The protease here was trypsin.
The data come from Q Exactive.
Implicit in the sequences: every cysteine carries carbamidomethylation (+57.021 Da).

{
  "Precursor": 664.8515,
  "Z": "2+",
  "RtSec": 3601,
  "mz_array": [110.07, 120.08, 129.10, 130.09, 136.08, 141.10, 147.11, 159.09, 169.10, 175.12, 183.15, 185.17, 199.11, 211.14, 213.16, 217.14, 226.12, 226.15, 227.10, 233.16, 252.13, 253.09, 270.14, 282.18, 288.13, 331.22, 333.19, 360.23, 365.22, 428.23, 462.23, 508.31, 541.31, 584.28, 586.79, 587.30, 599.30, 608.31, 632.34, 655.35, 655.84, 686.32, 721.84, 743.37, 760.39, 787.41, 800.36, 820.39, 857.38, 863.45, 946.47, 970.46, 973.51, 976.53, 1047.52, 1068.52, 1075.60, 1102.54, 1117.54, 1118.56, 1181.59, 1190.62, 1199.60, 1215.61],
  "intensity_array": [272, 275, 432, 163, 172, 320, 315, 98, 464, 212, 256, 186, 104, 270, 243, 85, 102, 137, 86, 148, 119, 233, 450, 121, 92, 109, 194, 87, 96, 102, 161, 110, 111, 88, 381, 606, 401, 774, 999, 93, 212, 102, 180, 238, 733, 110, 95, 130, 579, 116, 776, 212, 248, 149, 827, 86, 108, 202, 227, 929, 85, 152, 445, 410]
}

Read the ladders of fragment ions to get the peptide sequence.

The uncharged mass of the precursor at m/z 664.8515 (2+) is 1327.688 Da.

y ladder as read from the C-terminus, with water plus a proton (19.018) as the base:
y1 175.12: +156.10 = R
y3 333.19: +158.07 = a gap, perhaps A + S, or G + T
y4 462.23: +129.04 = E
y6 632.34: +170.11 = a gap, perhaps A + V, or G + L/I
y7 760.39: +128.05 = Q
y8 946.47: +186.08 = W
y9 1047.52: +101.05 = T
y10 1118.56: +71.04 = A
y11 1215.61: +97.05 = P
Mass difference, last y ion to MH+: 113.09 = L/I

b series, N-terminal residue first, counted from a proton (1.007):
b2 211.14: +210.13 = a gap, perhaps L/I + P
b3 282.18: +71.04 = A

What the steps support is LPATWQ[gap 170.11]E[gap 158.07]R; they leave the rest open. Mass does not tell L from I, so L stands for either.

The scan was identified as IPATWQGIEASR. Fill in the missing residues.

GI accounts for the 170.11 gap (calc. 170.106).
AS accounts for the 158.07 gap (calc. 158.069).
Its calculated mass is 1327.688 Da, and the precursor gives 1327.688.

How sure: near certain, 99%
Ion assignments: [(175.12, "y1"), (333.19, "y3"), (462.23, "y4"), (632.34, "y6"), (760.39, "y7"), (946.47, "y8"), (1047.52, "y9"), (1118.56, "y10"), (1215.61, "y11"), (608.31, "y11++"), (211.14, "b2"), (282.18, "b3"), (743.37, "y7-NH3"), (599.30, "y11-H2O++"), (365.22, "b4-H2O"), (183.15, "a2"), (655.84, "precursor-H2O++"), (141.10, "internal-PA-CO"), (169.10, "internal-PA"), (252.13, "internal-PAT-H2O"), (270.14, "internal-PAT"), (288.13, "internal-TW"), (584.28, "internal-PATWQ"), (159.09, "imm. W")]